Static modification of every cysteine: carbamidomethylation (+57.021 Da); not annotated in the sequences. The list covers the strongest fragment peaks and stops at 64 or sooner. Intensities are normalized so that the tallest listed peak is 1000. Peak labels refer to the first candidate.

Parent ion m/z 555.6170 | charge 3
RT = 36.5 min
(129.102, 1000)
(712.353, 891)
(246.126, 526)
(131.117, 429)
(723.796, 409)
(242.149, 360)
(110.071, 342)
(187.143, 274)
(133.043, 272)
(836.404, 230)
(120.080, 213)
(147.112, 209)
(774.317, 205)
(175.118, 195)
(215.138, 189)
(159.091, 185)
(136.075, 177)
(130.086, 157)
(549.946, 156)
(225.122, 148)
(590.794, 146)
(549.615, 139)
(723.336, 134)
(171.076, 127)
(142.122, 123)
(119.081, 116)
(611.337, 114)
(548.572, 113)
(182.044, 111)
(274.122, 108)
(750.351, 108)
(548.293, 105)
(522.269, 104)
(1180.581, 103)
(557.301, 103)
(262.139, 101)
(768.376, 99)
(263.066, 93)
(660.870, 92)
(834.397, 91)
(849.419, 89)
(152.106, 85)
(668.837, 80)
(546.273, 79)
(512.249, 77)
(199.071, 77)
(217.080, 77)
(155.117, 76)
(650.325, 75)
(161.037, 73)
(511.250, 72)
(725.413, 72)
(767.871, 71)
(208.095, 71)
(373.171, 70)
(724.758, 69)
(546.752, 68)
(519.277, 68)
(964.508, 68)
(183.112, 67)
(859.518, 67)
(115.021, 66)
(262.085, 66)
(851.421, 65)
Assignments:
| m/z | ion |
|---|---|
| 120.080 | immonium F |
| 129.102 | y1-H2O |
| 130.086 | y1-NH3 |
| 147.112 | y1 |
| 225.122 | b2-NH3 |
| 242.149 | b2 |
| 262.139 | y2 |
| 373.171 | y3-H2O |
| 519.277 | y4 |
| 549.615 | parent-H2O³⁺ |
| 549.946 | parent-NH3³⁺ |
| 590.794 | y10²⁺ |
| 668.837 | y12²⁺ |
| 712.353 | y13²⁺ |
| 767.871 | y14-NH3²⁺ |
| 768.376 | y14-NH3²⁺+i |
| 834.397 | y7-NH3 |
| 851.421 | y7 |
| 964.508 | y8 |
| 1180.581 | y10 |
Plausible peptides:
#1 LQSGVN(deam)TLQGFKEDK - 0.98
Modifications: deamidation on N6; Calculated monoisotopic mass: 1663.8417 Da; Explained intensity: 40%; Backbone bonds with an ion: 8 of 14; From protein: Bromodomain-containing protein 7 (BRD7, Q9NPI1); Location: 378-392; Taxon: Homo sapiens; Precursor neutral mass: 1663.829 Da; Order not fixed by the main ion series: L1-Q2, G4-V5, N6-T7, Q9-F11, K12-E13

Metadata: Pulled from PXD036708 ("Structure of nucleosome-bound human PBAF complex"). In terms of species, the sample is from Homo sapiens. The sample: strain: Expi293F; material: purified recombinant PBAF complex bound to acetylated nucleosome; treatment: DSS cross-linking with ADP-BeF3. Peptides were produced with trypsin as the protease. Acquired on Q Exactive with HCD.